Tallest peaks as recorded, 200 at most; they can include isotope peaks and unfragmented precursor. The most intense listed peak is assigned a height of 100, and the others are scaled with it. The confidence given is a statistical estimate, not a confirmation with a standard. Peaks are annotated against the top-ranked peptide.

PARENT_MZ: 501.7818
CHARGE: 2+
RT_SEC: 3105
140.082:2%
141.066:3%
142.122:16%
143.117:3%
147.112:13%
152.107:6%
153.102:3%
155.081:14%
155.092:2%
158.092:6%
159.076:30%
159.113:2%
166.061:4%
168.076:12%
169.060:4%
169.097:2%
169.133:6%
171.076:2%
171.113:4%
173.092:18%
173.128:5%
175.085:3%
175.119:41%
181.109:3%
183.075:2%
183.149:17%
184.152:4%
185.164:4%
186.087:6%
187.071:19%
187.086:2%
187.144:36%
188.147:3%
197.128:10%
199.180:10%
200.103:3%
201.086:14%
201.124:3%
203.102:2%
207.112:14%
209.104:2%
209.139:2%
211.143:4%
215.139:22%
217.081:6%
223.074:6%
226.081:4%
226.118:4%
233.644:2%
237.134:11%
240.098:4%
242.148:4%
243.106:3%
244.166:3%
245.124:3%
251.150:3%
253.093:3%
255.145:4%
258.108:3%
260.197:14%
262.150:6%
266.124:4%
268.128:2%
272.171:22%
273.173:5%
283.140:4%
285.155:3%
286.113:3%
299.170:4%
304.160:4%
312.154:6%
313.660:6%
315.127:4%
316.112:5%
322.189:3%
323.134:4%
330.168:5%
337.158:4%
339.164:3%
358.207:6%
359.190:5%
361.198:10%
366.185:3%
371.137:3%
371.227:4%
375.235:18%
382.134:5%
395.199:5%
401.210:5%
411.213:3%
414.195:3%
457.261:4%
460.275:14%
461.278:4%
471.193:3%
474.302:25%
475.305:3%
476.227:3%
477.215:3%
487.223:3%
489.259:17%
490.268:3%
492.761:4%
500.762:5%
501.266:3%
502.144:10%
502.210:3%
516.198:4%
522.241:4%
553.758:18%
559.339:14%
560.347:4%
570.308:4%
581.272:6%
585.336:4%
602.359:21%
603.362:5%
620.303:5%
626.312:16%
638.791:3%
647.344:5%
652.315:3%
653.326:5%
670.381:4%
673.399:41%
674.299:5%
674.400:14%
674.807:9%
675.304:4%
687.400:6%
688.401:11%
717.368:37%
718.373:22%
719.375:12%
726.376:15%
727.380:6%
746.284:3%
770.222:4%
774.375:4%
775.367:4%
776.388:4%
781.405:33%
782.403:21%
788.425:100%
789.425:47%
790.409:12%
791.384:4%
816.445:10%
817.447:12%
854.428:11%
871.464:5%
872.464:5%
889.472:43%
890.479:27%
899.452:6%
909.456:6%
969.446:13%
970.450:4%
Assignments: 175.119 y1 +R, 262.150 y2 +S, 375.235 y3 +L, 474.302 y4 +V, 602.359 y5 +Q, 673.399 y6 +A, 788.425 y7 +D, 889.472 y8 +T, 215.139 b2 +LT, 330.168 b3 +D, 158.092 y1-NH3, 245.124 y2-NH3, 358.207 y3-NH3, 585.336 y5-NH3, 871.464 y8-H2O, 197.128 b2-H2O, 312.154 b3-H2O, 187.144 a2, 299.170 AQV internal, 315.127 DAQ internal, 414.195 DAQV internal, 188.147 a2 iso1, 475.305 y4 iso1, 603.362 y5 iso1, 674.400 y6 iso1, 789.425 y7 iso1, 872.464 y8-H2O iso1, 890.479 y8 iso1
Match: LTDAQVLSR, secure
PTMs: none | Chemical formula: C42H75N13O15 | Precursor error: -1.5 ppm | Intensity explained: 36% | Source protein: Replication factor C subunit 2 (Rfc2, Q641W4) | Residues: 188-196 | Organism: Rattus norvegicus | Order not fixed by the main ion series: none

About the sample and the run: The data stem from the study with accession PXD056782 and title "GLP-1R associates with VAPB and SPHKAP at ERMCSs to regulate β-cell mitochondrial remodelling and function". The sample comes from Rattus norvegicus. The sample: material: beta cell line (insulinoma cells); extract: anti-FLAG co-immunoprecipitate, on-bead tryptic digest. The digesting enzyme was trypsin. Acquired on Q Exactive with HCD.